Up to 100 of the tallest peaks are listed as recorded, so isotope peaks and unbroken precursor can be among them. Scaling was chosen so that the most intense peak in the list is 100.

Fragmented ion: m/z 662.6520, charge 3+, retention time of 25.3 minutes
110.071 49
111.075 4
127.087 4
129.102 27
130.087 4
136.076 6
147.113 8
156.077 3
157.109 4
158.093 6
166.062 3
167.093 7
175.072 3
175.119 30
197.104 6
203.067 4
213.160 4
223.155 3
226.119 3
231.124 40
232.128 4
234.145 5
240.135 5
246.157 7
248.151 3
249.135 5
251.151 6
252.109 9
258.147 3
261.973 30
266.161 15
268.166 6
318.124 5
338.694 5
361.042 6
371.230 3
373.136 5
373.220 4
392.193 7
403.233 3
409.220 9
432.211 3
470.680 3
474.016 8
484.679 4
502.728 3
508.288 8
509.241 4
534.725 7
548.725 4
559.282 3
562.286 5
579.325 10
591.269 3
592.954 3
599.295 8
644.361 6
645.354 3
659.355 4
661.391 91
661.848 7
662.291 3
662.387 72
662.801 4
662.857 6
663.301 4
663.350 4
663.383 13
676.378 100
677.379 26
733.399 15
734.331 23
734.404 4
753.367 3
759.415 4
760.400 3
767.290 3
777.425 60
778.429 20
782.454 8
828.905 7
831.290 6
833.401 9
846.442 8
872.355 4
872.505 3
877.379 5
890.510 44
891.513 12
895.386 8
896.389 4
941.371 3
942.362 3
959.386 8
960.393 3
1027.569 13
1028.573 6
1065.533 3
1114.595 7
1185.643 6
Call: KHNNC[Carbamidomethyl]M[Oxidation]ASHLTPAVYAR (confidence 0.99)
Theoretical neutral mass: 1984.9360 Da
Backbone bonds with an ion: 12 of 16
Stretches of unproven order: K1-H2, N3-M6
Peaks accounted for:
imm(H) 110.071
imm(H) M+1 111.075
imm(Y) 136.076
y1-18 157.109
y1-17 158.093
y1 175.119
int. HL-28 223.155
y2 246.157
b2-18 248.151
b2-17 249.135
int. HL 251.151
int. HN 252.109
b2 266.161
int. PAV 268.166
y6^2 338.694
y3-17 392.193
y3 409.220
y4 508.288
b9^2 548.725
y5 579.325
y6-17 659.355
y6 676.378
y6 M+1 677.379
y7-18 759.415
y7-17 760.400
y7 777.425
y7 M+1 778.429
b7 872.355
y8-18 872.505
y8 890.510
y8 M+1 891.513
b8-64 895.386
b8-64 M+1 896.389
b8-18 941.371
b8-17 942.362
b8 959.386
b8 M+1 960.393
y9 1027.569
y9 M+1 1028.573
y10 1114.595
y11 1185.643

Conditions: The analysed material came from Homo sapiens. Recorded for this sample: clinical group: histologically normal; time: adult; material: frontal cortex; extract: SDS-PAGE gel protein fractionation; method: gel fractionation, LTQ Orbitrap Elite; fraction: 16. Cleaved with trypsin. Fragmentation type: HCD.